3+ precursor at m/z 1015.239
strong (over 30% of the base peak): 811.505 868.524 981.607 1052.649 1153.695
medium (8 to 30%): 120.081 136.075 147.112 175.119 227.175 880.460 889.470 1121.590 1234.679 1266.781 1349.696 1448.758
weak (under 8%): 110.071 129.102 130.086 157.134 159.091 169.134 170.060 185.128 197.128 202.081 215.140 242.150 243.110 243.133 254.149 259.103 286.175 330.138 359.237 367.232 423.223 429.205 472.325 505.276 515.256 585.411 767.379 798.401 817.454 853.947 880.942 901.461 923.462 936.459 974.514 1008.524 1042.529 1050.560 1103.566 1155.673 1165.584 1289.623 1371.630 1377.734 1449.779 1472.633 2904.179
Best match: ALGSGFPHLQLLDVSGNALTALGPELLALR - 99%
Mods: none | Elemental formula: C138H227N37O40 | Share of listed intensity explained: 71% | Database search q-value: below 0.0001 | Protein: Leucine-rich repeat-containing protein 58 (LRRC58, Q96CX6) | Protein's organism: Homo sapiens | Observed mass: 3042.695 Da | Order taken from the database: A1-L2, S4-H8, D13-N17, P24-E25, A28-L29
Marked peaks: 110.071 imm. H, 120.081 imm. F, 157.134 a2, 175.119 y1, 185.128 b2, 197.128 LT-H2O internal, 202.081 GSG internal, 215.140 LT internal, 227.175 LL internal, 242.150 b3, 243.110 GNA internal, 243.133 EL internal, 259.103 SGN internal, 286.175 ALT internal, 330.138 SGNA internal, 359.237 y3, 472.325 y4, 515.256 b6-H2O, 585.411 y5, 767.379 b8, 811.505 y7, 853.947 b17^2, 868.524 y8, 880.460 b9, 880.942 b18-NH3^2, 889.470 b18^2, 981.607 y9, 1008.524 b10, 1052.649 y10, 1153.695 y11, 1234.679 b12, 1266.781 y12

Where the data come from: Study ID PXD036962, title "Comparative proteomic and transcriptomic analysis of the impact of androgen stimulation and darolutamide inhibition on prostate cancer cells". The sample comes from Homo sapiens. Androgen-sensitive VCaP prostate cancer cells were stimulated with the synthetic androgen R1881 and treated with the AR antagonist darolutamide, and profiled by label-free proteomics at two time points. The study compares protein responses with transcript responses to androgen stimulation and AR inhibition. The sample: strain: VCaP; material: prostate cancer cell line. The protein sample was treated with trypsin for digestion. Instrument: Q Exactive Plus (fragmentation by HCD).